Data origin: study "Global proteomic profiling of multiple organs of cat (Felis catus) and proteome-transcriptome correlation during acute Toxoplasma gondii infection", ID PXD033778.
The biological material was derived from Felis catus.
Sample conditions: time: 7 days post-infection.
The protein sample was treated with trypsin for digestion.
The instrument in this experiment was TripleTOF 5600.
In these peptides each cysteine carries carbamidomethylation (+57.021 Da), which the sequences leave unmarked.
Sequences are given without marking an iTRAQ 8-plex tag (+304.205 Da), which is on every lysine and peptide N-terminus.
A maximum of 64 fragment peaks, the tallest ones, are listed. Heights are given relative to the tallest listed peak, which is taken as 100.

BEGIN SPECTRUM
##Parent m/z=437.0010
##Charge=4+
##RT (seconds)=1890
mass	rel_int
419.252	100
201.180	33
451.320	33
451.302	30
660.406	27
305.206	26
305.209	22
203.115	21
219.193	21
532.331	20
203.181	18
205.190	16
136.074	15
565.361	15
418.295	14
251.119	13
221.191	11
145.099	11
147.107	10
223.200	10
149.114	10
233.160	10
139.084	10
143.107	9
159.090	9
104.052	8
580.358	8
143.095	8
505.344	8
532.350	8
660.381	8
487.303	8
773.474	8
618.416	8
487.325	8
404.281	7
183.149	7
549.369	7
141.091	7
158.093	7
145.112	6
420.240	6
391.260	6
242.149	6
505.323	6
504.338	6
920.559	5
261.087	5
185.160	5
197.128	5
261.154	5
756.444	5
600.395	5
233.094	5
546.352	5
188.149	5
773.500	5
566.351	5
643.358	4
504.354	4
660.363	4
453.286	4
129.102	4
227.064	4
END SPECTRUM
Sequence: NLQLFMENK
Estimated probability: 99%
Molecular formula: C64[13C]14H129N19[15N]2O21S
Precursor mass error: -3.1 ppm
Matched intensity: 31%
Organism: Felis catus
Precursor neutral mass: 1743.975 Da
Interpreted peaks:
- 451.320: y1
- 565.361: y2
- 419.252: b1
- 532.331: b2
- 660.406: b3
- 773.474: b4
- 920.559: b5
- 756.444: b4-17
- 391.260: a1
- 504.338: a2
- 104.052: M immonium